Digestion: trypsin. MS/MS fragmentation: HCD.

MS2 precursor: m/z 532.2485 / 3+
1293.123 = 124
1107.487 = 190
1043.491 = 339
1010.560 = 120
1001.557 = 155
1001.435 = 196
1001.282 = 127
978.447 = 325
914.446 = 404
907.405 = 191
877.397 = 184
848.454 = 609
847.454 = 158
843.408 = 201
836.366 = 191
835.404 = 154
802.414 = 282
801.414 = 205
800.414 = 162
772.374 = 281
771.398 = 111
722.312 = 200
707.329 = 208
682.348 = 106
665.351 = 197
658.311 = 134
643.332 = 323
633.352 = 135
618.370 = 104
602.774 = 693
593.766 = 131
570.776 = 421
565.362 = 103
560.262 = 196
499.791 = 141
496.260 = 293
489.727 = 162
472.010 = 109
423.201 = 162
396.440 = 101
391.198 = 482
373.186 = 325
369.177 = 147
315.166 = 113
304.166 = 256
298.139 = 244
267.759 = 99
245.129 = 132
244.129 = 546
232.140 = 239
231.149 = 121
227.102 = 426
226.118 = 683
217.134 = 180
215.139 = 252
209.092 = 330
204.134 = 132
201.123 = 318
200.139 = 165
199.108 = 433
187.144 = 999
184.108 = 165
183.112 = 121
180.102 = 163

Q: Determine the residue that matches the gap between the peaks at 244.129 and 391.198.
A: That is a gap of 147.069, so it matches phenylalanine (F) (residue mass 147.068).

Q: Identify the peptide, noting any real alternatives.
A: DKFPEAAEFHTM(+15.99)R
Probability: 99%

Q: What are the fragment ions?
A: b2-H2O (226.118), b2-NH3 (227.102), b2 (244.129), int. PEA (298.139), int. PEAA (369.177), b3-H2O (373.186), b3 (391.198), y3 (423.201), y8^2 (489.727), y4-CH4SO (496.260), y4 (560.262), y10-CH4SO^2 (570.776), y10-H2O^2 (593.766), y10^2 (602.774), y5-CH4SO (643.332), y5 (707.329), y6-CH4SO (772.374), y6 (836.366), y7-CH4SO (843.408), y7 (907.405), y8-CH4SO (914.446), y8 (978.447), y9-CH4SO (1043.491), y9 (1107.487)